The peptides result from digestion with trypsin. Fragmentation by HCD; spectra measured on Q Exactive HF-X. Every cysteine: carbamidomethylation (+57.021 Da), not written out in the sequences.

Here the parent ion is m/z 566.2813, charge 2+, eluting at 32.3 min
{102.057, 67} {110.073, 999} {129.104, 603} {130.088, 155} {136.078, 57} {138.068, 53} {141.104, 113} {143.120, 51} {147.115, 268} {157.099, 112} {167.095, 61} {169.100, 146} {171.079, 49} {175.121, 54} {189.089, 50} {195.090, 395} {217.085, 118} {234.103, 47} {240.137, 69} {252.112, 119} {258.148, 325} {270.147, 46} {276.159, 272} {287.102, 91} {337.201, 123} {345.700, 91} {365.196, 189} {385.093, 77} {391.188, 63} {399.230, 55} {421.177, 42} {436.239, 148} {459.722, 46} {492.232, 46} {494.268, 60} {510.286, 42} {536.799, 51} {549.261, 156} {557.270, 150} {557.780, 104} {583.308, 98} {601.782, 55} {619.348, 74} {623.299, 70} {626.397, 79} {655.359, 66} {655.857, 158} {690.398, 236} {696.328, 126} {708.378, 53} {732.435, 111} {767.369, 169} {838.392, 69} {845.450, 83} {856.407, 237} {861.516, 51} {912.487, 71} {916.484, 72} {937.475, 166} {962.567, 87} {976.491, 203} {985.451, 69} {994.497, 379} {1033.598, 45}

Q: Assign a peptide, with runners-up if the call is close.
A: HGGIAFGTDEK - 0.99

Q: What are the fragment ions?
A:
- 110.073: imm. H
- 129.104: y1-H2O
- 195.090: b2
- 994.497: y10
- 258.148: y2-H2O
- 276.159: y2
- 147.115: y1
- 856.407: b9
- 976.491: y10-H2O
- 365.196: b4
- 767.369: y7
- 937.475: y9
- 549.261: y5
- 130.088: y1-NH3
- 436.239: b5
- 696.328: y6
- 337.201: a4
- 252.112: b3
- 217.085: int. TD
- 583.308: b6
- 838.392: b9-H2O
- 985.451: b10
- 102.057: imm. E
- 391.188: y3
- 167.095: a2
- 189.089: int. TD-CO
- 234.103: b3-H2O
- 492.232: y4
- 421.177: int. FGTD

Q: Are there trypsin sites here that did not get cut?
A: No site was missed.